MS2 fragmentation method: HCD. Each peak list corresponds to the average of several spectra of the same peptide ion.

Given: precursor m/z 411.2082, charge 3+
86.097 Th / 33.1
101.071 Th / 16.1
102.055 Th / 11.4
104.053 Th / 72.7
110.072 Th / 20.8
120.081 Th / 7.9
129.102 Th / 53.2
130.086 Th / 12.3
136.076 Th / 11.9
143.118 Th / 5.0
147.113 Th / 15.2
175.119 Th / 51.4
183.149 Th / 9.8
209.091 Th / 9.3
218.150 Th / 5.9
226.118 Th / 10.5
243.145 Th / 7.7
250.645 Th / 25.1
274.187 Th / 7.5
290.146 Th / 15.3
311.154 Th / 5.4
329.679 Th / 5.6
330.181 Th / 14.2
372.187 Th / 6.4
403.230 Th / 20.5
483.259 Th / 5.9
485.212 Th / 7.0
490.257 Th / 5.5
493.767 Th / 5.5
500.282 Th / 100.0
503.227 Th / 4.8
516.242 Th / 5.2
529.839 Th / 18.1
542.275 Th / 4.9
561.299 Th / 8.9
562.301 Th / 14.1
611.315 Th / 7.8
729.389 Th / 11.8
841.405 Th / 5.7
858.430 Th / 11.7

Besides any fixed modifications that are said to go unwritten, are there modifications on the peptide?
None.

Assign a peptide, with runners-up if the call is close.
1. MNKETQPIDR (confidence 99%)

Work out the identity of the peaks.
* 500.282 = y4
* 104.053 = M immonium
* 175.119 = y1
* 86.097 = L/I immonium
* 250.645 = y4++
* 403.230 = y3
* 101.071 = Q immonium
* 290.146 = y2
* 729.389 = y6
* 858.430 = y7
* 102.055 = E immonium
* 226.118 = internal QP
* 611.315 = y5-NH3
* 243.145 = internal NK
* 372.187 = internal NKE
* 483.259 = y4-NH3
* 841.405 = y7-NH3
* 493.767 = y8++
* 542.275 = y9-NH3++
* 503.227 = b4

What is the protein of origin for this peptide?
Protein YciN (yciN, P0AB61), residues 1 to 10.

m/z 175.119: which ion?
m/z 175.119: y1, the last residue (R), charge 1+.

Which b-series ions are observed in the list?
b4.

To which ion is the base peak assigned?
Peak m/z 500.282 -> y4: the last 4 residues (PIDR), charge 1+.